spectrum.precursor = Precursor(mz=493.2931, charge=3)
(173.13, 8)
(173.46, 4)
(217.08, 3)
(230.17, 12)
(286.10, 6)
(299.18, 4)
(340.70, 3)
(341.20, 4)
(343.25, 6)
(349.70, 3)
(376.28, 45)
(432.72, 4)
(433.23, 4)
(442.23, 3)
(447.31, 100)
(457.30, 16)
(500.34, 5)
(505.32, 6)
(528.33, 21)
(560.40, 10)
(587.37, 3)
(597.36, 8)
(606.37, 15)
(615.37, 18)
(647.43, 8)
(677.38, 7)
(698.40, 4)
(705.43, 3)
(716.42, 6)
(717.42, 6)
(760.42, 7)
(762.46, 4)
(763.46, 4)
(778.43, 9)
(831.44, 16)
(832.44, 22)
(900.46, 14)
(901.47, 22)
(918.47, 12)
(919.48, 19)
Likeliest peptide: [TMT6plex]-INASTDSLAK[TMT6plex] (confidence 99%)
Elemental formula: C58[13C]8H114N14[15N]2O21
Monoisotopic mass: 1476.8554 Da
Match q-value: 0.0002
Protein: A-kinase anchor protein 4 (AKAP4, Q5JQC9)
Location: 533-542
Taxon: Homo sapiens
Matched peaks:
376.28: y1 +K[TMT6plex]
447.31: y2 +A
560.40: y3 +L
647.43: y4 +S
762.46: y5 +D
343.25: b1 +[TMT6plex]-I
457.30: b2 +N
528.33: b3 +A
615.37: b4 +S
716.42: b5 +T
831.44: b6 +D
918.47: b7 +S
597.36: b4-18
698.40: b5-18
900.46: b7-18
500.34: a3
587.37: a4
217.08: internal TD
230.17: whole tag

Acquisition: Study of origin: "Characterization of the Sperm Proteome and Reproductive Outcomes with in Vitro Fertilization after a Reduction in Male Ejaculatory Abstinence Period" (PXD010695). Sample origin: Homo sapiens. Sample details: material: sperm from semen; clinical group: normal. The digestion used trypsin. The measurements used Orbitrap Fusion as the mass spectrometer and HCD for fragmentation.